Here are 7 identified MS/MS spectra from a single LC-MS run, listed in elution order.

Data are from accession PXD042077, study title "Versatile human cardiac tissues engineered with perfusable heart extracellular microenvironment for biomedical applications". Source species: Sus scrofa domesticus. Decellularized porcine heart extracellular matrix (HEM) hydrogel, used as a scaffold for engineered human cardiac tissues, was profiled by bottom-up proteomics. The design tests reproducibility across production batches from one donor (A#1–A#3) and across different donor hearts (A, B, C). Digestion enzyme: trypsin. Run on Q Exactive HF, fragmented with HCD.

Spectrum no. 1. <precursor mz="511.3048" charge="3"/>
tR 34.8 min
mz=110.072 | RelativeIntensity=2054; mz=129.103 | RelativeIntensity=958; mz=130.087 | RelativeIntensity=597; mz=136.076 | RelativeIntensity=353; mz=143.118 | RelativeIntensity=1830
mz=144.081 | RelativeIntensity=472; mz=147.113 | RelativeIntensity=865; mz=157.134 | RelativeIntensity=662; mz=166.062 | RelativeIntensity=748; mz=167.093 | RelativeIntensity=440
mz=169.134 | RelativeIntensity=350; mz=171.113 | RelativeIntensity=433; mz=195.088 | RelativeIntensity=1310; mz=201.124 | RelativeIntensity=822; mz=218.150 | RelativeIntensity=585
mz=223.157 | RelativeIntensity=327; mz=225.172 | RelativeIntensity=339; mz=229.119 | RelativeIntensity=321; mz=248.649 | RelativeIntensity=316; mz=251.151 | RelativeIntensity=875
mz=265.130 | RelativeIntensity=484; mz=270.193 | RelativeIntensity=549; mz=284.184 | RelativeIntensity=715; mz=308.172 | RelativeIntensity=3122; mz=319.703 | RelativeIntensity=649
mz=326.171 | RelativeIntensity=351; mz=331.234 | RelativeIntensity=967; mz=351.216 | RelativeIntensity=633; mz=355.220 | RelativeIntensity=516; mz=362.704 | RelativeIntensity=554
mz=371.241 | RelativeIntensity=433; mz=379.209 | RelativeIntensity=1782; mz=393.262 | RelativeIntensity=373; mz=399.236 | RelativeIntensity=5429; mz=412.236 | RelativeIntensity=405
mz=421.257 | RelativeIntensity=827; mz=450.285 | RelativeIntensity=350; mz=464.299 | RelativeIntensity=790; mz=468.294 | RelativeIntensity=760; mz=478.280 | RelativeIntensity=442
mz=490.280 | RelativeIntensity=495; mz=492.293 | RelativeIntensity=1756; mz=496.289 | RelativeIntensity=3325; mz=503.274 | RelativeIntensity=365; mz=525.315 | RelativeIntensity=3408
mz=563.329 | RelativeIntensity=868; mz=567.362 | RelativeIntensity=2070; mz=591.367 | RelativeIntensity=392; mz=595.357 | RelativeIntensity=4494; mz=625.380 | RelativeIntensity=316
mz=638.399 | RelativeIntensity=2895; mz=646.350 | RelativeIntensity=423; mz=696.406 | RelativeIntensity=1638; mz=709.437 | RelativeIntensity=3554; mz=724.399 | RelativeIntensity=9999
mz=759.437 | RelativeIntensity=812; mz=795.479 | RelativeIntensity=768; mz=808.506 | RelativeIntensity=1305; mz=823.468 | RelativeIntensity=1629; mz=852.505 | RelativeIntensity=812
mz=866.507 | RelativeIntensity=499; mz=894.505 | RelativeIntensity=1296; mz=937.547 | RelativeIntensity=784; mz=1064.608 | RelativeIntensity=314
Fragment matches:
147.113 → y1
218.150 → y2
331.234 → y3
468.294 → y4
525.315 → y5
638.399 → y6
319.703 → y6^2+
709.437 → y7
355.220 → y7^2+
808.506 → y8
937.547 → y9
270.193 → b2
399.236 → b3
496.289 → b4
248.649 → b4^2+
595.357 → b5
724.399 → b6
362.704 → b6^2+
823.468 → b7
412.236 → b7^2+
894.505 → b8
1064.608 → b10
129.103 → y1-H2O
130.087 → y1-NH3
201.124 → y2-NH3
450.285 → y4-H2O
478.280 → b4-H2O
371.241 → a3
567.362 → a5
696.406 → a6
866.507 → a8
143.118 → internal VA-CO
167.093 → internal GH-CO
171.113 → internal VA
195.088 → internal GH
223.157 → internal HL-CO
229.119 → internal VE
251.151 → internal HL
308.172 → internal LGH
326.171 → internal EPV
379.209 → internal ALGH
421.257 → internal LGHL
110.072 → immonium H
Rank 1: RIEPVEVALGHLAK, probability 99%
Mods: none | Matched intensity: 84%

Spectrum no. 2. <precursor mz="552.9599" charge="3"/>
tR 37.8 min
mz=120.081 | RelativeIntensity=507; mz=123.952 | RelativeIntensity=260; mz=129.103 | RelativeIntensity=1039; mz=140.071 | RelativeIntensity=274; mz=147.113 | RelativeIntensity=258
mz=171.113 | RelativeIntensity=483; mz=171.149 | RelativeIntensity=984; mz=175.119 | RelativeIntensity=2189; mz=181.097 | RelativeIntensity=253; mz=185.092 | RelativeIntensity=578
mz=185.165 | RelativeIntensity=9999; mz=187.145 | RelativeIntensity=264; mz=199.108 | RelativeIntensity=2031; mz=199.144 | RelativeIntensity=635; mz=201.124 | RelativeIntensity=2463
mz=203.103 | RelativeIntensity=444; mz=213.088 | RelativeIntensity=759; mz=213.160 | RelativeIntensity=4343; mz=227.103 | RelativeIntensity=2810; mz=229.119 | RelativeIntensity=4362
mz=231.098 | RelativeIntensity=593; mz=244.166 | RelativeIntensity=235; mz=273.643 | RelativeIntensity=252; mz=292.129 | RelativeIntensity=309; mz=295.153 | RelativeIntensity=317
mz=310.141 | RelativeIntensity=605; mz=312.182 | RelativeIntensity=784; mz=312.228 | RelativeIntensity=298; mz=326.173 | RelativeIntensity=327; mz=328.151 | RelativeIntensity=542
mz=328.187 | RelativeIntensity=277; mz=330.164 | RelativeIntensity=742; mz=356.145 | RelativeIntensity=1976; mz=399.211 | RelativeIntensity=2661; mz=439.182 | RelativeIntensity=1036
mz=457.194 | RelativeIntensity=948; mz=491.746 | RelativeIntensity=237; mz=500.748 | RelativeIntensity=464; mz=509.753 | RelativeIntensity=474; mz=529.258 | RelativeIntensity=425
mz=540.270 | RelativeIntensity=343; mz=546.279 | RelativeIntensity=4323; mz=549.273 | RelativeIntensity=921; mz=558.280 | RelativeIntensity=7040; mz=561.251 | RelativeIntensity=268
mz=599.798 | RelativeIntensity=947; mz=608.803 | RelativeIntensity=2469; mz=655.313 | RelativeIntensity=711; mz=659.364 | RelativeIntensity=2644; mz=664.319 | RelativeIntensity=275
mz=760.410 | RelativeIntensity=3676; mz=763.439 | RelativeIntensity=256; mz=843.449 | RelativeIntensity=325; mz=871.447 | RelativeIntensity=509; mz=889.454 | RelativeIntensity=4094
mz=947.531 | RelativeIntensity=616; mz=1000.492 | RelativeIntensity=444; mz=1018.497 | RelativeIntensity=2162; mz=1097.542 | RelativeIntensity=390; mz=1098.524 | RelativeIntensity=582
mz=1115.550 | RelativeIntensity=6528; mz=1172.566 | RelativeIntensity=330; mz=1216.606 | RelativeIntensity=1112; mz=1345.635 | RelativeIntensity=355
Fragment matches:
175.119 → y1
312.182 → y2
399.211 → y3
546.279 → y4
273.643 → y4^2+
659.364 → y5
760.410 → y6
889.454 → y7
1018.497 → y8
509.753 → y8^2+
1115.550 → y9
558.280 → y9^2+
1216.606 → y10
608.803 → y10^2+
1345.635 → y11
213.160 → b2
312.228 → b3
295.153 → y2-NH3
529.258 → y4-NH3
871.447 → y7-H2O
1000.492 → y8-H2O
500.748 → y8-H2O^2+
1097.542 → y9-H2O
1098.524 → y9-NH3
549.273 → y9-H2O^2+
599.798 → y10-H2O^2+
664.319 → y11-H2O^2+
185.165 → a2
171.113 → internal TP-CO
171.149 → internal VV-CO
181.097 → internal TP-H2O
199.108 → internal TP
199.144 → internal VV
201.124 → internal VE-CO
203.103 → internal ET-CO
213.088 → internal ET-H2O
227.103 → internal PE
229.119 → internal VE
231.098 → internal ET
310.141 → internal ETP-H2O
328.151 → internal ETP
328.187 → internal VVE
330.164 → internal VET
356.145 → internal PEE
457.194 → internal ETPE
120.081 → immonium F
Rank 1: LVVETPEETLFSHR, probability 99%
Mods: none | Matched intensity: 91% | Taxon: Sus scrofa

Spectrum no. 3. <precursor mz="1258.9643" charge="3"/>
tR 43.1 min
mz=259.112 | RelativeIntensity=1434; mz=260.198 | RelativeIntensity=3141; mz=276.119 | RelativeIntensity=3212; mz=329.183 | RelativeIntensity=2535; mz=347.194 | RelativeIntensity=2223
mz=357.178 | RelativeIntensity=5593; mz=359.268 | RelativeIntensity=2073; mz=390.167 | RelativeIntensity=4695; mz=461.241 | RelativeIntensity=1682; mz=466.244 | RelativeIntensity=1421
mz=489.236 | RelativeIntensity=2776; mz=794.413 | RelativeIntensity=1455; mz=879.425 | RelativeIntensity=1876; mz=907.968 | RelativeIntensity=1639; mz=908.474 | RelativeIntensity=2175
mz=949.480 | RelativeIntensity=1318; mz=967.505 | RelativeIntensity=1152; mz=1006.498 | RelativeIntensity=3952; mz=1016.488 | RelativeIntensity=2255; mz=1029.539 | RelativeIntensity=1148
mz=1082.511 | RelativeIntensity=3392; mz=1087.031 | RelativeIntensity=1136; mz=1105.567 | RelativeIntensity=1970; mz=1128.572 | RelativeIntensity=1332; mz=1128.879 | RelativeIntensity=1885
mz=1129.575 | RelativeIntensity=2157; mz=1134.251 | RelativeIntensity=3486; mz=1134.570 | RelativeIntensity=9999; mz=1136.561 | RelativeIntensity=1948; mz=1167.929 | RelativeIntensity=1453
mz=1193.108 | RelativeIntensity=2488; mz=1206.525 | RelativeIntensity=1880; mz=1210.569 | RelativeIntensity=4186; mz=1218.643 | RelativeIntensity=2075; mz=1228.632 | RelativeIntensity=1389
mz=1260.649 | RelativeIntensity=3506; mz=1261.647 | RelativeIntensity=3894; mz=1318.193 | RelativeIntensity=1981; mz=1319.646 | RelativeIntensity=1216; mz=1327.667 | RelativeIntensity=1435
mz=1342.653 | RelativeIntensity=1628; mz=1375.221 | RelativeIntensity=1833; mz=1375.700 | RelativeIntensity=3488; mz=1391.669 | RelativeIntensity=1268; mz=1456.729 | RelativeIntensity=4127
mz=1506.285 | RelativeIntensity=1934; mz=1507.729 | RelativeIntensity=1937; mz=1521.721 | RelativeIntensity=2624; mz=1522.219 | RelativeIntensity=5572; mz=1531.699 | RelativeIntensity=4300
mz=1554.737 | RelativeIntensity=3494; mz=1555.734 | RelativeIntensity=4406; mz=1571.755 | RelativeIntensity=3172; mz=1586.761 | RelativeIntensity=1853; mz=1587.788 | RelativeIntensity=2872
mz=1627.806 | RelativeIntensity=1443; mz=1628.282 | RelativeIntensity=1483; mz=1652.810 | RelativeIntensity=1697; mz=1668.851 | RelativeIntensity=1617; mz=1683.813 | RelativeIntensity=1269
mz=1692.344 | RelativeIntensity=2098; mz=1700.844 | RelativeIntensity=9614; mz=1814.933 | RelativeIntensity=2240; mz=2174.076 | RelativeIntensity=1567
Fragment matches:
260.198 → y2
359.268 → y3
967.505 → y8
1814.933 → y16
907.968 → y16^2+
1087.031 → y19^2+
1136.561 → y20^2+
1193.108 → y21^2+
1261.647 → y22^2+
1318.193 → y23^2+
1375.221 → y24^2+
1456.729 → y25^2+
1506.285 → y26^2+
1587.788 → y27^2+
1700.844 → y29^2+
276.119 → b3
1692.344 → y29-NH3^2+
357.178 → b4-H2O
329.183 → internal VTQ
390.167 → internal PEY
461.241 → internal YPVT
489.236 → internal VPEY
908.474 → y16^2+ 13C
Rank 1: TSSVPEYVYNLHLVENDFAGGRYPVTQTYDVLK, probability 90%
Mods: none | Matched intensity: 40%
Probably co-isolated: VTGDEWGDNYYLVGPYTEQGVR (2+), giving y8 949.480, y9 1006.498, y10 1105.567, y11 1218.643

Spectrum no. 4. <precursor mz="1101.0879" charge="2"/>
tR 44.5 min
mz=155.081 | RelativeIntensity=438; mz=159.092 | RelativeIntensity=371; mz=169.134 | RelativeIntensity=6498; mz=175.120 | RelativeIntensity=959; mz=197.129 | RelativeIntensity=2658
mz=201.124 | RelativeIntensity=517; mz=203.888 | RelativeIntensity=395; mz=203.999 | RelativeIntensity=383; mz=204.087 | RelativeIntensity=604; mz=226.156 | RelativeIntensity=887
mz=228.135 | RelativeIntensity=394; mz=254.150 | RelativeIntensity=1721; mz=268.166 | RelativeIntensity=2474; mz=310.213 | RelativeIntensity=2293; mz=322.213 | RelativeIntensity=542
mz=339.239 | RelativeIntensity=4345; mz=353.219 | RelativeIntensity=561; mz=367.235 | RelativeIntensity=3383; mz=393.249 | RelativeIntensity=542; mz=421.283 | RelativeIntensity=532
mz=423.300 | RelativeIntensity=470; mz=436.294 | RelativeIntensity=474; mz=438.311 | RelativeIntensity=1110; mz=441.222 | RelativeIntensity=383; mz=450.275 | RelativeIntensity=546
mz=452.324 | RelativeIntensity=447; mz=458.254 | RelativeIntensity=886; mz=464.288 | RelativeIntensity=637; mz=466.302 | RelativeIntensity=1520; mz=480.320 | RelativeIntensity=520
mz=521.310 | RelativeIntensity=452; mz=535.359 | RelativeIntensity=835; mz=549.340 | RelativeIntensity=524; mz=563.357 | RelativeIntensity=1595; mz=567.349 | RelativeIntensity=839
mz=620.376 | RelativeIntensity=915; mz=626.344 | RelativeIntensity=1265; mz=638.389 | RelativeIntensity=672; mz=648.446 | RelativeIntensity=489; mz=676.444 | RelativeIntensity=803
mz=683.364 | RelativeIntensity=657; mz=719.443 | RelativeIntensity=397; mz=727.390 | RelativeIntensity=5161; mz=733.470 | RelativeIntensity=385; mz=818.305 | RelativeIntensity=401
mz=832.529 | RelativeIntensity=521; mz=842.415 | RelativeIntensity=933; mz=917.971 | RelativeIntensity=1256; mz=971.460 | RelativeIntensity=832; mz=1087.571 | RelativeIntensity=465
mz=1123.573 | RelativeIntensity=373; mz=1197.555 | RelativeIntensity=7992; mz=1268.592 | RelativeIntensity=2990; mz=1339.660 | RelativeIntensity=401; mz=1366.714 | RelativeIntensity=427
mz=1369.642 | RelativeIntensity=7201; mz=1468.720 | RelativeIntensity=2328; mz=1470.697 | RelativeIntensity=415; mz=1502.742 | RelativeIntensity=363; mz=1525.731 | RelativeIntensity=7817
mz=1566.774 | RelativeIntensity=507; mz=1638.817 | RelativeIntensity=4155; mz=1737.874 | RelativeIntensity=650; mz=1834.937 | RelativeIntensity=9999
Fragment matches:
175.120 → y1
458.254 → y3
626.344 → y5
727.390 → y6
842.415 → y7
971.460 → y8
1197.555 → y10
1268.592 → y11
1369.642 → y12
1468.720 → y13
1525.731 → y14
1638.817 → y15
1737.874 → y16
1834.937 → y17
917.971 → y17^2+
268.166 → b3
367.235 → b4
464.288 → b5
563.357 → b6
676.444 → b7
832.529 → b9
441.222 → y3-NH3
339.239 → a4
436.294 → a5
535.359 → a6
648.446 → a7
155.081 → internal GP
169.134 → internal PV-CO
197.129 → internal PV
201.124 → internal VT
254.150 → internal GPV
310.213 → internal PVL
393.249 → internal PVPV
466.302 → internal PVLGV
567.349 → internal PVLGVT
159.092 → immonium W
Rank 1: LGPVPVLGVTAPEEDTPAPWR, probability 99%
Mods: none | Matched intensity: 86%

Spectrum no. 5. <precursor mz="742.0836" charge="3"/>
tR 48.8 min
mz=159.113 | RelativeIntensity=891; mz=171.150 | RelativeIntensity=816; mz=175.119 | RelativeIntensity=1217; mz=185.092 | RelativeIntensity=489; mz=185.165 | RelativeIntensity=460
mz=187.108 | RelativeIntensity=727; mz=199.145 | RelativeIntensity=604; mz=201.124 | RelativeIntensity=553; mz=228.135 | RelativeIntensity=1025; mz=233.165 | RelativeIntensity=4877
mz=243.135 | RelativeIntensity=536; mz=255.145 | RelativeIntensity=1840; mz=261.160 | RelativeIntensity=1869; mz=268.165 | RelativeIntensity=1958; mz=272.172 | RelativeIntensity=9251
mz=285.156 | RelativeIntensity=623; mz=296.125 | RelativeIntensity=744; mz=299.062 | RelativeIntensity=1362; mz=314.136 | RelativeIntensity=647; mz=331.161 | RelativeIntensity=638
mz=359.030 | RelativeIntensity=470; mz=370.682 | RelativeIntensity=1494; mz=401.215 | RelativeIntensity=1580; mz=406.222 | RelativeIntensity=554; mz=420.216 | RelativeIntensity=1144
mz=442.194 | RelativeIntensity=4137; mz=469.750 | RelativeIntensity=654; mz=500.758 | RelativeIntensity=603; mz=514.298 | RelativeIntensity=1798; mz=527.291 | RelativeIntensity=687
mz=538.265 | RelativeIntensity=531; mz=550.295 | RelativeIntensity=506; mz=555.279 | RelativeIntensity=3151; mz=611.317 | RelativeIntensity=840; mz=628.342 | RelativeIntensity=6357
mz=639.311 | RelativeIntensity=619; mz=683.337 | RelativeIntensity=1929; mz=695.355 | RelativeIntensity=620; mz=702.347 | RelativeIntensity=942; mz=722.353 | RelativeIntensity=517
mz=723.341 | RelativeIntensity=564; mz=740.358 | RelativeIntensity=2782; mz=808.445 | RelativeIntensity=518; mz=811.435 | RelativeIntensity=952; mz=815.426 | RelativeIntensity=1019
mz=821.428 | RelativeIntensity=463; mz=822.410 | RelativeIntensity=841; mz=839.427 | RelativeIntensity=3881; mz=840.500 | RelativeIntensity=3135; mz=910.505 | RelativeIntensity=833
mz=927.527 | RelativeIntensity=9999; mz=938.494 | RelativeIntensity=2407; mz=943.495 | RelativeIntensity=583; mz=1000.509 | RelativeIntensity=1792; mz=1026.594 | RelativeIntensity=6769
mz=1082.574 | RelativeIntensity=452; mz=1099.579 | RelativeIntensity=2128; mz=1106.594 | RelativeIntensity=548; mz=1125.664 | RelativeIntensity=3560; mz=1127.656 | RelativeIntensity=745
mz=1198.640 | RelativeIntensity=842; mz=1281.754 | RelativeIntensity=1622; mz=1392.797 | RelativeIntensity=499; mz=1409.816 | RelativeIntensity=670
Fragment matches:
175.119 → y1
272.172 → y2
401.215 → y3
514.298 → y4
628.342 → y5
840.500 → y7
927.527 → y8
1026.594 → y9
1125.664 → y10
1281.754 → y12
1409.816 → y13
261.160 → b2
702.347 → b6
815.426 → b7
943.495 → b8
1000.509 → b9
1099.579 → b10
1198.640 → b11
255.145 → y2-NH3
611.317 → y5-NH3
910.505 → y8-NH3
1392.797 → y13-NH3
233.165 → a2
159.113 → internal VS-CO
171.150 → internal VV-CO
185.092 → internal PS
187.108 → internal VS
199.145 → internal VV
228.135 → internal IN
243.135 → internal LE
285.156 → internal QGV
296.125 → internal PSE-H2O
314.136 → internal PSE
442.194 → internal PSEQ
555.279 → internal PSEQI
683.337 → internal PSEQIQ
Rank 1: FLPSEQIQGVVVSVINLEPR, probability 99%
Mods: none | Matched intensity: 74%

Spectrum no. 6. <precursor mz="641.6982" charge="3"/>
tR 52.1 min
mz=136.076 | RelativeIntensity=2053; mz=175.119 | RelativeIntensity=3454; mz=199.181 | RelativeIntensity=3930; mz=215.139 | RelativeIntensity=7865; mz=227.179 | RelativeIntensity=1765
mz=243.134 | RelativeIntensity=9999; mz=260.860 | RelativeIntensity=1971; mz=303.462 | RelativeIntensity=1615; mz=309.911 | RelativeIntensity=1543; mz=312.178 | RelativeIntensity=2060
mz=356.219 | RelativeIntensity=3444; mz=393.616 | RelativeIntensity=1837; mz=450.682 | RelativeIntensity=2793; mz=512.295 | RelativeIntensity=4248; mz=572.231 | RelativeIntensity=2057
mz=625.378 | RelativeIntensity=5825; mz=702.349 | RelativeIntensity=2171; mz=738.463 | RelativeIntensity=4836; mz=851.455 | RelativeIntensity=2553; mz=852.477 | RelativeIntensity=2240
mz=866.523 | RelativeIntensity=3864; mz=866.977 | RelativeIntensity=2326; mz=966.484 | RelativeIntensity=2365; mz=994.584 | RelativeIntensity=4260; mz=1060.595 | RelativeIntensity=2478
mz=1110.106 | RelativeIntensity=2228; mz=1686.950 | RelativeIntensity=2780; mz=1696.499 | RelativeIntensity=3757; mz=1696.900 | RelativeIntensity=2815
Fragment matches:
175.119 → y1
312.178 → y2
512.295 → y4
625.378 → y5
738.463 → y6
866.523 → y7
994.584 → y8
243.134 → b2
356.219 → b3
215.139 → a2
Rank 1: LELITDMLQQLLSLHR, probability 99%
Mods: none | Matched intensity: 52%

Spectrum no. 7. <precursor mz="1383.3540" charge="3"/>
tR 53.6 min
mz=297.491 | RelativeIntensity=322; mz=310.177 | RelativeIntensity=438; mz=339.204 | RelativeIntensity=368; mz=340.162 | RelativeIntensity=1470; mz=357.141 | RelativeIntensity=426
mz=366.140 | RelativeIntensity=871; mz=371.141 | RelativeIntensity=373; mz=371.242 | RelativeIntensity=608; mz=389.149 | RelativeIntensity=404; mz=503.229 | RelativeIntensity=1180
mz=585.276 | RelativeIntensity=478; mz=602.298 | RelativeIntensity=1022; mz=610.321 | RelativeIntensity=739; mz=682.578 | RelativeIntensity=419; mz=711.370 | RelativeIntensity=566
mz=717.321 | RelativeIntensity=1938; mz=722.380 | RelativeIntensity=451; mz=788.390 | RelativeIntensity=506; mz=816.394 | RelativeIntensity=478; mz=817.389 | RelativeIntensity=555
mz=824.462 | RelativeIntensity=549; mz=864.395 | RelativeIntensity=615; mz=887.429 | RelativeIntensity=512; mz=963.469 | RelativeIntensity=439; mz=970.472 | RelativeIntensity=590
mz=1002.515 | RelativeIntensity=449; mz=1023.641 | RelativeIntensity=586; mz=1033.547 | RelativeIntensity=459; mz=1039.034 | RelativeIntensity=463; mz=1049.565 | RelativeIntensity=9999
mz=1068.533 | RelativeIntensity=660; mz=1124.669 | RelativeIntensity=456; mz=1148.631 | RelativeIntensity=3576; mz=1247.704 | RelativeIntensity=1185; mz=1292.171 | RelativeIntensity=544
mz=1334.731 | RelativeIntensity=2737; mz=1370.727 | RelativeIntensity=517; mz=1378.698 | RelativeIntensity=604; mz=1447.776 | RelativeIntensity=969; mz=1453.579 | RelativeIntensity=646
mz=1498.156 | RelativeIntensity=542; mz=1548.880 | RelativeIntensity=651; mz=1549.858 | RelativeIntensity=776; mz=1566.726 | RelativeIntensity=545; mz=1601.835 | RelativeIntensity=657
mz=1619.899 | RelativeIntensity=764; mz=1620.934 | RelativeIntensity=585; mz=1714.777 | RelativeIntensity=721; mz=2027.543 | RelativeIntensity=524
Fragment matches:
310.177 → y2
610.321 → y6
711.370 → y7
824.462 → y8
1049.565 → y10
1148.631 → y11
1247.704 → y12
1334.731 → y13
1548.880 → y15
1619.899 → y16
389.149 → b3
1453.579 → b12
371.141 → b3-H2O
339.204 → internal PQL
340.162 → internal PNQ
503.229 → internal PNQY
602.298 → internal PNQYV
717.321 → internal PNQYVD
Rank 1: EC[+57.0215]VAQGC[+57.0215]C[+57.0215]IDLFLFPNQYVDVATLSVVPQLTGGSVYK, probability 90%
Mods: carbamidomethylation on C2, carbamidomethylation on C7 and carbamidomethylation on C8 | Matched intensity: 62% | Taxon: Sus scrofa